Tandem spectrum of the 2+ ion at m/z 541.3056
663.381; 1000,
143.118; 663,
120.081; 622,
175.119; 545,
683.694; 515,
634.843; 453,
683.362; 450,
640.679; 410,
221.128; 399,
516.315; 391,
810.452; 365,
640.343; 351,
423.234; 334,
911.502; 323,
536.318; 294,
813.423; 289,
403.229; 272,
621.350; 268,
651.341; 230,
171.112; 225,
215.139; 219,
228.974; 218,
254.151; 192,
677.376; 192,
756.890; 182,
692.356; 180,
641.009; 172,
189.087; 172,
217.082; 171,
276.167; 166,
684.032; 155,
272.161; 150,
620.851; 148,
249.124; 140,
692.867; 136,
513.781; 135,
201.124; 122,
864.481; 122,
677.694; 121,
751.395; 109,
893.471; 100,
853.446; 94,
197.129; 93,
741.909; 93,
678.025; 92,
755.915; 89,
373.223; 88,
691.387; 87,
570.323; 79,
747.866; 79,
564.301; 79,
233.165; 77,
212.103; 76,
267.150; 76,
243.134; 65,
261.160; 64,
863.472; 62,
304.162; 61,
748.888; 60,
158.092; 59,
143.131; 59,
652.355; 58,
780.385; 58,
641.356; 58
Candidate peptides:
1. GLTFFIVER (confident)
Molecular formula: C52H80N12O13 | Intensity explained: 36% | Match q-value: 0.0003
Peak assignments: 120.081 F immonium, 143.118 a2, 158.092 y1-NH3, 171.112 b2, 175.119 y1, 254.151 b3-H2O, 272.161 b3, 304.162 y2, 403.229 y3, 516.315 y4, 663.381 y5, 810.452 y6, 911.502 y7

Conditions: Conditions of this sample: organism: Metallosphaera javensis; material: whole cells; treatment: none (host monoculture). enzyme=trypsin. Setup: Orbitrap Exploris 480, HCD.